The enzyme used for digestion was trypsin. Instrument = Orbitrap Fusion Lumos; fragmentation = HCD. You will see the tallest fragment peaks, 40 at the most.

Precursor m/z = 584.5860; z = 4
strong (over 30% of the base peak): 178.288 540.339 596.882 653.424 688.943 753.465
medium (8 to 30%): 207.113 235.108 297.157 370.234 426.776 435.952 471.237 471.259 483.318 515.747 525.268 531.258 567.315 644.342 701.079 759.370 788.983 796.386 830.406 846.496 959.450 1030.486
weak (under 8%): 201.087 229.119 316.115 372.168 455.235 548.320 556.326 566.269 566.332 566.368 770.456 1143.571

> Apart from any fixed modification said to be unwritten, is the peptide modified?
Negative.

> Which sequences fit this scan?
FSPAQLDAEALINLLRPLTPR 99%

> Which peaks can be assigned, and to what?
596.882 (y10^2+), 688.943 (y12^2+), 653.424 (y11^2+), 540.339 (y9^2+), 753.465 (y13^2+), 788.983 (y14^2+), 701.079 (y19^3+), 531.258 (b5), 1030.486 (b10), 297.157 (int(PAQ)), 846.496 (y15^2+), 959.450 (b9), 525.268 (int(PAQLD)), 483.318 (y8^2+), 759.370 (b7), 235.108 (b2), 207.113 (a2), 426.776 (y7^2+), 644.342 (b6), 370.234 (y6^2+), 830.406 (b8), 435.952 (y11^3+), 1143.571 (b11), 566.332 (y5-17), 201.087 (int(AE)), 229.119 (int(LD)), 316.115 (int(DAE))

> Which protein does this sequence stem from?
Sulfite reductase [NADPH] flavoprotein alpha-component (cysJ, Q8X7U1), residues 366 to 386.

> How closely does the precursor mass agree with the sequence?
That is an error of +3.8 ppm, since the calculated m/z is 584.5838.

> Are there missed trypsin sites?
The peptide contains none.